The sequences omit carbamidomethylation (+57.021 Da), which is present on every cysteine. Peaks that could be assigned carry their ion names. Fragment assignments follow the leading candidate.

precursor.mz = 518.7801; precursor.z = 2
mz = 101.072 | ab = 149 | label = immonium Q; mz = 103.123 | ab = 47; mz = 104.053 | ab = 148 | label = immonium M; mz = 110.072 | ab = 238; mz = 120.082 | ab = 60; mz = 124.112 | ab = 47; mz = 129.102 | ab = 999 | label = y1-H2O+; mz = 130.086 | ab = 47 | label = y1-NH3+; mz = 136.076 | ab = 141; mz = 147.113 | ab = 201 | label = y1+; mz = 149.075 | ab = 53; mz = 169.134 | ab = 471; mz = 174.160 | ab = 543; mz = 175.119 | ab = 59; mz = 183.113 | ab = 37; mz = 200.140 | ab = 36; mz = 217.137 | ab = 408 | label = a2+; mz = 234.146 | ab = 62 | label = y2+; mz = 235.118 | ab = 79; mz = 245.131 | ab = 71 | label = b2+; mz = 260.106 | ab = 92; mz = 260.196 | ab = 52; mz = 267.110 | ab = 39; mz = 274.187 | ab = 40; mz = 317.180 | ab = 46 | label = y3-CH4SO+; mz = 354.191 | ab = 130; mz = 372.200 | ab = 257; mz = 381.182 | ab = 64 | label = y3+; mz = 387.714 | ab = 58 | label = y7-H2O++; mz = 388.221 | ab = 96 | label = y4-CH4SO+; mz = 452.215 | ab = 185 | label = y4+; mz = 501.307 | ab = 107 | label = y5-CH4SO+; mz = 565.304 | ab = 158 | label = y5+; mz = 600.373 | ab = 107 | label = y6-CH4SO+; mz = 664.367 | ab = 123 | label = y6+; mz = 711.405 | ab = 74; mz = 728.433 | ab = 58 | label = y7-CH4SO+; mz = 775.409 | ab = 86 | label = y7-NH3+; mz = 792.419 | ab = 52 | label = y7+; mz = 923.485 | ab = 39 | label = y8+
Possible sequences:
* IMQVIAM[Oxidation]SK (prob. 0.99)
Mods: oxidation on M7 | Theoretical neutral mass: 1035.5457 Da | Matched intensity: 57% | Cleavages seen: 8 of 8 | From protein: Phospholipid phosphatase-related protein type 4 (Plppr4, Q7TMB7) | Protein's organism: Rattus norvegicus | Neutral mass: 1035.546 Da

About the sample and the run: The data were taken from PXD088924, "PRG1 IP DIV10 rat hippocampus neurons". Derived from Rattus norvegicus. Sample details: material: primary hippocampal neurons, immunoprecipitate; time: 10 days in vitro. Protease used: trypsin. Instrument of acquisition: Q Exactive HF-X. Fragments with a clear isotope pattern were recalculated as singly charged ions.